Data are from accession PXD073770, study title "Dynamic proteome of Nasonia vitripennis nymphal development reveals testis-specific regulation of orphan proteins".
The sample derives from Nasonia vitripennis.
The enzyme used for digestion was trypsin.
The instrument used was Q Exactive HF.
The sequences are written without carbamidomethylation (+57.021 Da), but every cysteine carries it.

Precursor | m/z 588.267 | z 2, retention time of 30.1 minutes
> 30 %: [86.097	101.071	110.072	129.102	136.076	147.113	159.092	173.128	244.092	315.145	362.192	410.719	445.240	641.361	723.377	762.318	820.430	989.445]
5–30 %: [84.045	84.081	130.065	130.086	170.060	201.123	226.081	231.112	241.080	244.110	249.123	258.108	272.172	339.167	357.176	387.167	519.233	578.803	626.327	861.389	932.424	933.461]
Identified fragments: 272.172 y2, 519.233 y4, 762.318 y6, 861.389 y7, 932.424 y8, 989.445 y9, 244.110 b2, 315.145 b3, 84.045 Imm-E-H2O, 159.092 Imm-W
Best hit: WGAVNESCPR (confidence 99%)
Elemental formula: C49H74N16O16S
Explained intensity: 23%
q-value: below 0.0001
From protein: Amine oxidase (A0A7M7G4R4)
Position in protein: 287-296
Protein's organism: Nasonia vitripennis
Order not fixed by the main ion series: N5-E6, S7-C8, P9-R10
Further peaks fit a co-eluting peptide: QDLPPPDAAPR, charge 2, m/z 588.80; its peaks: 244.092 b2, 357.176 b3, 626.327 y6, 723.377 y7, 820.430 y8